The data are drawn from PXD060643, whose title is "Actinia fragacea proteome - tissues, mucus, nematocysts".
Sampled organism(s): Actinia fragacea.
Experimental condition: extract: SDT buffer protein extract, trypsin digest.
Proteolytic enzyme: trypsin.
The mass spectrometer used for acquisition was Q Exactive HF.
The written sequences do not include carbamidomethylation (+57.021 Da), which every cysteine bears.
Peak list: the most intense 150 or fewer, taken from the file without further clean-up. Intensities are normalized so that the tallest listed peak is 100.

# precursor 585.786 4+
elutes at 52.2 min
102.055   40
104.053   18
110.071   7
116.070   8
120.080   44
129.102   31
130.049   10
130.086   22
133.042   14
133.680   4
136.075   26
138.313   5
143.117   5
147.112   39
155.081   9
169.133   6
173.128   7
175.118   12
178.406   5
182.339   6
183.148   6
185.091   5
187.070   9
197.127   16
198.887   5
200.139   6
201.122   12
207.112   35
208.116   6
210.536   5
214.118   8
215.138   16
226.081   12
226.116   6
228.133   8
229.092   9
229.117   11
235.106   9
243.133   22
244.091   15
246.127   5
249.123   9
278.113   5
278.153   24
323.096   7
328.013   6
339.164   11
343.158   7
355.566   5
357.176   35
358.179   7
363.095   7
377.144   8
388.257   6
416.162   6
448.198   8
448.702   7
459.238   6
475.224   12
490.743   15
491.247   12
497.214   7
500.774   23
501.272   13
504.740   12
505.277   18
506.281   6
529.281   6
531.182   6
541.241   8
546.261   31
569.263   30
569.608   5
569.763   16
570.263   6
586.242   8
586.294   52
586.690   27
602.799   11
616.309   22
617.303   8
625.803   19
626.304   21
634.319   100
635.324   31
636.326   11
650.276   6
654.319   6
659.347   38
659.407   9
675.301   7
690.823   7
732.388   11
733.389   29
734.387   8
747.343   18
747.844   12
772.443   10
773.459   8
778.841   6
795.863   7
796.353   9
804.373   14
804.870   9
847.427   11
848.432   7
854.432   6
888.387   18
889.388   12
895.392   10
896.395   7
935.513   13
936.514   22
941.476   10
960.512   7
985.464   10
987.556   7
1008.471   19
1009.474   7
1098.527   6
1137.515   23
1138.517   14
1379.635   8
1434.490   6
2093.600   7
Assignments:
imm E: 102.055
imm M: 104.053
imm F: 120.080
b2 2+: 129.102
y1-NH3: 130.086
imm C(cam): 133.042
y1: 147.112
y2: 278.153
internal-LEN-H2O: 339.164
internal-NVE: 343.158
internal-LEN: 357.176
internal-LEN isotope: 358.179
internal-SDC: 363.095
b7 2+: 448.198
b7 2+ isotope: 448.702
b8 2+: 504.740
y4: 505.277
y4 isotope: 506.281
b9 2+: 569.263
b14 3+: 569.608
b9 2+ isotope: 569.763
b9 2+ 2nd isotope: 570.263
y5-H2O: 616.309
y5-NH3: 617.303
b10 2+: 625.803
b10 2+ isotope: 626.304
y5: 634.319
y5 isotope: 635.324
y5 2nd isotope: 636.326
y6: 733.389
y6 isotope: 734.387
b12 2+: 747.343
b12 2+ isotope: 747.844
b13-NH3 2+: 795.863
b13 2+: 804.373
b13 2+ isotope: 804.870
y7: 847.427
y7 isotope: 848.432
b7: 895.392
b7 isotope: 896.395
b8: 1008.471
b8 isotope: 1009.474
b9: 1137.515
b9 isotope: 1138.517
b11: 1379.635
Interpretation: KKFESDCIELENNVENLMK, 99%
Modifications: only the fixed ones
Chemical formula: C99H162N26O35S2
Monoisotopic mass: 2339.1137 Da
Bond coverage: 12 of 18
Order not shown by the fragments: F3-C7, N16-L17